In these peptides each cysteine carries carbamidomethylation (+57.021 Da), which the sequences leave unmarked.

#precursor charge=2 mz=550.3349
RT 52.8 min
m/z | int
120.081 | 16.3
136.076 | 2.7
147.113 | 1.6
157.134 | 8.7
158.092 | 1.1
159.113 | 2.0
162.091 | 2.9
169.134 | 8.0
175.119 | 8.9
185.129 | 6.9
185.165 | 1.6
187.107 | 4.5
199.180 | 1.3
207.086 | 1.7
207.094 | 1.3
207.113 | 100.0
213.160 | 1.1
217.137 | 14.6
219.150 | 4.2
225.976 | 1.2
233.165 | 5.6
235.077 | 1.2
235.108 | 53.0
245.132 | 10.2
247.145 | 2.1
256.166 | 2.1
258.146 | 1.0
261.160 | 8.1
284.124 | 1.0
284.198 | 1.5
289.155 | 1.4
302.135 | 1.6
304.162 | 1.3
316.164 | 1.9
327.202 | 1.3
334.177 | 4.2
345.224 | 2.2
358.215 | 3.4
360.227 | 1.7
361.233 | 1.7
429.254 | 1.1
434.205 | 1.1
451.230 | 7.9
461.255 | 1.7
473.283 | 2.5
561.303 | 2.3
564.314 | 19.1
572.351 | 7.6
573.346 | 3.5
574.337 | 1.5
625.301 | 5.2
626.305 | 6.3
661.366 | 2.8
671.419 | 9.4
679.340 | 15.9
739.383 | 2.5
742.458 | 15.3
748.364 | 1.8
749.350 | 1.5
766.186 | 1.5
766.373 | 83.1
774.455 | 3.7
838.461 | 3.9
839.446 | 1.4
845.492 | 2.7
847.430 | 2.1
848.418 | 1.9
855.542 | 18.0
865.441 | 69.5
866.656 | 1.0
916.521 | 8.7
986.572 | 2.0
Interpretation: LMLAVVQGIR, near certain
Modifications: none
Molecular formula: C49H90N14O12S
Monoisotopic mass: 1098.6583 Da
Share of listed intensity explained: 16%
Bond coverage: 8 of 9
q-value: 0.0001
Neutral mass: 1098.655 Da
Fragment ions: 855.542: y8, 742.458: y7, 217.137: a2, 245.132: b2, 671.419: y6, 175.119: y1, 572.351: y5, 358.215: b3, 473.283: y4, 345.224: y3, 986.572: y9, 429.254: b4, 158.092: y1-NH3

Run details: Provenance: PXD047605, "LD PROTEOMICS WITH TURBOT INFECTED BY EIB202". Sample: Scophthalmus maximus. Sample conditions: material: liver lipid droplets; time: 48 hours post-injection; treatment: PBS injection (control). The peptides result from digestion with trypsin. How were the spectra acquired? On Q Exactive HF, using HCD.